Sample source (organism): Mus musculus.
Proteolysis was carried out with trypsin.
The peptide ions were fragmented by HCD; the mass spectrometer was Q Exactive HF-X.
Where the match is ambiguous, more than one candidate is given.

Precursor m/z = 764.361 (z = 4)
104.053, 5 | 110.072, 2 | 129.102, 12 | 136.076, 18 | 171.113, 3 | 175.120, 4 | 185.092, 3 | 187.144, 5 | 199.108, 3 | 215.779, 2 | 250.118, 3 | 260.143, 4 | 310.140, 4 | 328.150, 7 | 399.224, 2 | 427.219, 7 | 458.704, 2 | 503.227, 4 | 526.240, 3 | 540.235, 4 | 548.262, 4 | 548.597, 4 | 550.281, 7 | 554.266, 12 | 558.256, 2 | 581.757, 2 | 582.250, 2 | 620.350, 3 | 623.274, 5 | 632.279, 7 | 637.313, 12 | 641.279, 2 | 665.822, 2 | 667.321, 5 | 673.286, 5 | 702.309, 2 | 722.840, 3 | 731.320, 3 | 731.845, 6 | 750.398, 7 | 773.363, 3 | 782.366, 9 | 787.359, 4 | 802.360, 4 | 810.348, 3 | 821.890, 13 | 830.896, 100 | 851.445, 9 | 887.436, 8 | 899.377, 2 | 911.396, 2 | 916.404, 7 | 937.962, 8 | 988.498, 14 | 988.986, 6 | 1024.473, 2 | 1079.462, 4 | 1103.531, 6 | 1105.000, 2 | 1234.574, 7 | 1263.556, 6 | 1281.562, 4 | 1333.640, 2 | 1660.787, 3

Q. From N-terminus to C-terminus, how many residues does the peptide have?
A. 26 residues in total.

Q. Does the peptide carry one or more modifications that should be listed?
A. Nope.

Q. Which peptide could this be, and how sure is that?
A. MKENPMANYTTIPTEVMDHTISPFMR
ID confidence: 99%

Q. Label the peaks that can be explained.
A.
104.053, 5 [imm. M] | 110.072, 2 [imm. H] | 129.102, 12 [?] | 136.076, 18 [imm. Y] | 171.113, 3 [internal PT-CO] | 175.120, 4 [y1] | 185.092, 3 [internal SP] | 187.144, 5 [?] | 199.108, 3 [internal PT] | 215.779, 2 [?] | 250.118, 3 [?] | 260.143, 4 [b2] | 310.140, 4 [internal PTE-H2O] | 328.150, 7 [internal PTE] | 399.224, 2 [internal TISP] | 427.219, 7 [internal PTEV] | 458.704, 2 [b8 2+] | 503.227, 4 [b4] | 526.240, 3 [?] | 540.235, 4 [b9 2+] | 548.262, 4 [?] | 548.597, 4 [?] | 550.281, 7 [y4] | 554.266, 12 [y14 3+] | 558.256, 2 [internal PTEVM] | 581.757, 2 [b10-H2O 2+] | 582.250, 2 [b10-NH3 2+] | 620.350, 3 [?] | 623.274, 5 [?] | 632.279, 7 [b11-H2O 2+] | 637.313, 12 [y5] | 641.279, 2 [b11 2+] | 665.822, 2 [?] | 667.321, 5 [y11 2+] | 673.286, 5 [internal PTEVMD] | 702.309, 2 [?] | 722.840, 3 [y12-H2O 2+] | 731.320, 3 [b6] | 731.845, 6 [y12 2+] | 750.398, 7 [y6] | 773.363, 3 [y13-H2O 2+] | 782.366, 9 [y13 2+] | 787.359, 4 [?] | 802.360, 4 [b7] | 810.348, 3 [?] | 821.890, 13 [y14-H2O 2+] | 830.896, 100 [y14 2+] | 851.445, 9 [y7] | 887.436, 8 [y15 2+] | 899.377, 2 [b8-NH3] | 911.396, 2 [?] | 916.404, 7 [b8] | 937.962, 8 [y16 2+] | 988.498, 14 [y8] | 988.986, 6 [?] | 1024.473, 2 [?] | 1079.462, 4 [b9] | 1103.531, 6 [y9] | 1105.000, 2 [?] | 1234.574, 7 [y10] | 1263.556, 6 [b11-H2O] | 1281.562, 4 [b11] | 1333.640, 2 [y11] | 1660.787, 3 [y14]

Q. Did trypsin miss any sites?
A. The count is 1, after K2.

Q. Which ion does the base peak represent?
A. m/z 830.896, ion y14 2+, the last 14 residues (PTEVMDHTISPFMR), charge 2+.